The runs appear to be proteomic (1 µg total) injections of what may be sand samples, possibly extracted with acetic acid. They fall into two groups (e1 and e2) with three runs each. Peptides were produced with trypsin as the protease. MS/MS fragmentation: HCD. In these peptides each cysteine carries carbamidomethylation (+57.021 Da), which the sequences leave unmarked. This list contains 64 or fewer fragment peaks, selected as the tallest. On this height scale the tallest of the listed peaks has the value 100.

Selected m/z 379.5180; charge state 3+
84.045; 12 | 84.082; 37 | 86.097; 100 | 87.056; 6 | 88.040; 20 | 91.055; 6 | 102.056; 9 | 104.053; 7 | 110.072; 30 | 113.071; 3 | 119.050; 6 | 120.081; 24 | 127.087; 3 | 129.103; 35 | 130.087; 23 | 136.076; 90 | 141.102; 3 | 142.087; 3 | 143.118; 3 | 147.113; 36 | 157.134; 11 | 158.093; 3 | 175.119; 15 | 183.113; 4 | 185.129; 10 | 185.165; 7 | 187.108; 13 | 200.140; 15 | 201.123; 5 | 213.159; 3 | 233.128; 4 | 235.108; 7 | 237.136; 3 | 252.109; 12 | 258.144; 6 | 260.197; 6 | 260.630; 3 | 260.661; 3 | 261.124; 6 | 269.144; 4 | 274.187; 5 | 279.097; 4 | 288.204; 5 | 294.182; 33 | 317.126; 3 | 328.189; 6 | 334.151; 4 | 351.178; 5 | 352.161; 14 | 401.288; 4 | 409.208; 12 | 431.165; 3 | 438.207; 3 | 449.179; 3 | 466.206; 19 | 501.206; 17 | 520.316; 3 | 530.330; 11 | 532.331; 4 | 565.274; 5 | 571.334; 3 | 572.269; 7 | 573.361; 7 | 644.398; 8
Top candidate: DVHNVYDFK
Assignment confidence: very strong
Modified residues: none
Precursor mass error: +2.1 ppm
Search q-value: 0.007
Annotated peaks: imm(K-NH3) at 84.082 | imm(N) at 87.056 | a1 at 88.040 | imm(H) at 110.072 | imm(F) at 120.081 | y1-H2O at 129.103 | y1-NH3 at 130.087 | imm(Y) at 136.076 | y1 at 147.113 | a2 at 187.108 | int. VH at 237.136 | int. HN at 252.109 | int. YD at 279.097 | y2 at 294.182 | b3-H2O at 334.151 | int. VHN at 351.178 | b3 at 352.161 | y3 at 409.208 | a4 at 438.207 | b4-NH3 at 449.179 | b4 at 466.206 | b5 at 565.274 | y4 at 572.269